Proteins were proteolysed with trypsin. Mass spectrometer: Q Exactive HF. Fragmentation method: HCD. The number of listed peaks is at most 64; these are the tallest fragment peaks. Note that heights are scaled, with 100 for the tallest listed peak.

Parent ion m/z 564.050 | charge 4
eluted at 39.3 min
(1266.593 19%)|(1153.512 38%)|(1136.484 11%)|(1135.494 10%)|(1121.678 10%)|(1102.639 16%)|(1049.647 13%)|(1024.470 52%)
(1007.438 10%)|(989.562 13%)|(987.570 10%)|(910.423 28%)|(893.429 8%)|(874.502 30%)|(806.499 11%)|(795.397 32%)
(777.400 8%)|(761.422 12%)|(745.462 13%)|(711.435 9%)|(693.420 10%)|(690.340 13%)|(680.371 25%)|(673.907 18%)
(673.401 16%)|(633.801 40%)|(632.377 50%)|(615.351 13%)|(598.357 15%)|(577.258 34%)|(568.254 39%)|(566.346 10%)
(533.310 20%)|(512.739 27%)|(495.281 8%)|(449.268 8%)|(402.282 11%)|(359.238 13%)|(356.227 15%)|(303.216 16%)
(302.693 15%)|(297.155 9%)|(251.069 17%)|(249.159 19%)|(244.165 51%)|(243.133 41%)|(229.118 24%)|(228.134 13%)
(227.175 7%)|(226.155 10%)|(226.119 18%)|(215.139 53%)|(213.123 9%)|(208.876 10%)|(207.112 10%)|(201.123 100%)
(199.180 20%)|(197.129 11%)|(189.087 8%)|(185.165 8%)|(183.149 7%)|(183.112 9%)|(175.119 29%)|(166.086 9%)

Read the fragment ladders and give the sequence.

The uncharged mass of the precursor at m/z 564.050 (4+) is 2252.171 Da.

y series, read from the C-terminus, starting from water plus a proton (19.018):
y1 175.119: +156.101 = R
y2 303.216: +128.097 = K
y3 402.282: +99.066 = V
y5 680.371: +278.089 = possibly D + Y, or F + M, or M + M(+15.99)
y6 795.397: +115.026 = D
y7 910.423: +115.026 = D
y8 1024.470: +114.047 = N
y9 1153.512: +129.042 = E
y10 1266.593: +113.081 = L/I
From: last y ion; to: whole peptide (MH+); difference: 986.59 = an unresolved gap

b ions, from the N-terminus, starting at a proton (1.007):
b 533.310: +532.303 = an unresolved gap
b 632.377: +99.067 = V
b 745.462: +113.085 = L/I
b 874.502: +129.040 = E

From b 874.502, y 1266.593 and the neutral mass: 113.09 = L/I

Sequence with mass gaps: (532.303 Da)VLELLENDD(278.089 Da)VKR. L is written for L/I.

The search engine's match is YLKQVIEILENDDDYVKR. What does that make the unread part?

532.303 Da is YLKQ, whose residues add up to 532.301.
278.089 Da is DY, whose residues add up to 278.090.
Its calculated mass is 2252.169 Da, and the precursor gives 2252.171.

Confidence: near certain
Peak annotations: 175.119 -> y1, 199.180 -> int IL-CO, 215.139 -> int IE-CO, 227.175 -> int IL, 228.134 -> int QV, 243.133 -> int IE, 249.159 -> a2, 303.216 -> y2, 356.227 -> int KQV, 402.282 -> y3, 512.739 -> y8(2+), 533.310 -> b4, 568.254 -> y9-H2O(2+), 577.258 -> y9(2+), 632.377 -> b5, 633.801 -> y10(2+), 680.371 -> y5, 690.340 -> y11(2+), 745.462 -> b6, 795.397 -> y6, 874.502 -> b7, 910.423 -> y7, 1007.438 -> y8-NH3, 1024.470 -> y8, 1135.494 -> y9-H2O, 1136.484 -> y9-NH3, 1153.512 -> y9, 1266.593 -> y10